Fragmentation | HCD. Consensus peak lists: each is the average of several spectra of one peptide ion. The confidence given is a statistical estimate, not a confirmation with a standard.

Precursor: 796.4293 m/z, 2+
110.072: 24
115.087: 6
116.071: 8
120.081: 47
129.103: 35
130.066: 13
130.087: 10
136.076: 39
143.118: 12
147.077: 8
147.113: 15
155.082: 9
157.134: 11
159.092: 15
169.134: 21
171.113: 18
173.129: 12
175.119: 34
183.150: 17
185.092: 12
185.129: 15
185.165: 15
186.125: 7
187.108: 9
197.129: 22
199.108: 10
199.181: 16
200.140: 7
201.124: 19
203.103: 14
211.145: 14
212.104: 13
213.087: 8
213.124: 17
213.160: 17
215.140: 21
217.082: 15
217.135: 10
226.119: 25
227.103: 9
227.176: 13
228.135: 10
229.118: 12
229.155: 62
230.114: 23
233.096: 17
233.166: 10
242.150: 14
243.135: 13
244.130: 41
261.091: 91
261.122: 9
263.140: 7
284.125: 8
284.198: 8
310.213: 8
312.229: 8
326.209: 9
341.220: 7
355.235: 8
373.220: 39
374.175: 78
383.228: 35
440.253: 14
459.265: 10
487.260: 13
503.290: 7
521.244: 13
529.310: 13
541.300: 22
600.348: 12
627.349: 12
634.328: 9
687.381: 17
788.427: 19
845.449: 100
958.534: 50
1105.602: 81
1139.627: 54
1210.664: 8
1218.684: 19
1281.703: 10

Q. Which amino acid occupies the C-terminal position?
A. R = arginine.

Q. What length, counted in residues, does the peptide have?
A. Number of residues: 15.

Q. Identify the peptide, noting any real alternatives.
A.
- MELIFLGTSAGVPTR: high, 99%

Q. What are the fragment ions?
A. 845.45 [y9] | 261.09 [b2] | 1105.60 [y11] | 374.18 [b3] | 958.53 [y10] | 120.08 [imm. F] | 373.22 [y3] | 175.12 [y1] | 788.43 [y8] | 1218.68 [y12] | 233.10 [a2] | 687.38 [y7] | 529.31 [y5] | 487.26 [b4] | 600.35 [y6] | 459.27 [a4] | 228.14 [internal-AGV] | 634.33 [b5] | 503.29 [internal-ELIF]

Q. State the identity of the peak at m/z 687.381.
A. The ion at m/z 687.381 is y7, corresponding to the last 7 residues (SAGVPTR), charge 1+.

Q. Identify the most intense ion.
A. Ion: y9. m/z: 845.449. Corresponds to the last 9 residues (GTSAGVPTR), charge 1+.